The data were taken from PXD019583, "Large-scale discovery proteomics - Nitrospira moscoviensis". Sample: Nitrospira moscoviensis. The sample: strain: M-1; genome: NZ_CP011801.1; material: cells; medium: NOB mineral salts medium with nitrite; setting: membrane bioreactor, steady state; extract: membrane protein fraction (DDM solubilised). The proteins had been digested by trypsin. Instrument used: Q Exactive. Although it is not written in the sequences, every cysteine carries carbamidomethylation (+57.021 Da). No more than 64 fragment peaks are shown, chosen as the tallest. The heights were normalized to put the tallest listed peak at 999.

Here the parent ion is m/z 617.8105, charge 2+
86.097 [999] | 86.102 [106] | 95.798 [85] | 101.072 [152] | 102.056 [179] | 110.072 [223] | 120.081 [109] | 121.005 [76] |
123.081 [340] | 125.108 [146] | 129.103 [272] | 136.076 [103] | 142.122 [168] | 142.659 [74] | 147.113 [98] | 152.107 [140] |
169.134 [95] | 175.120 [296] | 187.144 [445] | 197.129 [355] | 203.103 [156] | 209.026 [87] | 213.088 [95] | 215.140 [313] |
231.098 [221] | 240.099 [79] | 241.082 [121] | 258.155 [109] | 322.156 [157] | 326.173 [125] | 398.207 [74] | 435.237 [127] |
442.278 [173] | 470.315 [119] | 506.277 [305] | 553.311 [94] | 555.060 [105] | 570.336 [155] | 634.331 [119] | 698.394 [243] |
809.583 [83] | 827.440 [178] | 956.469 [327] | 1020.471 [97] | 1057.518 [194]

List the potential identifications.
LTEEQQAIM[Oxidation]R
ID confidence: 0.99

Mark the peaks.
86.097 -> imm L/I, 187.144 -> a_2, 197.129 -> b_2-H2O, 215.140 -> b_2, 506.277 -> y_4, 175.120 -> y_1, 698.394 -> y_6-CH4SO, 231.098 -> internal-TE, 102.056 -> imm E, 827.440 -> y_7-CH4SO, 442.278 -> y_4-CH4SO, 322.156 -> y_2, 203.103 -> internal-TE-CO, 570.336 -> y_5-CH4SO, 101.072 -> imm Q, 435.237 -> y_3, 326.173 -> b_3-H2O, 634.331 -> y_5, 258.155 -> y_2-CH4SO, 1020.471 -> y_8, 213.088 -> internal-TE-H2O

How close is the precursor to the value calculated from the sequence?
Using the theoretical m/z of 617.8084, one obtains an error of +3.3 ppm.

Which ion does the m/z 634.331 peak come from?
m/z 634.331 corresponds to y_5, i.e. the last 5 residues (QAIMR), charge 1+.

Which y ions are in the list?
y1, y2, y3, y4, y5 and y8.

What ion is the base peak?
At m/z 86.097: imm L/I, corresponding to the immonium ion of leucine or isoleucine.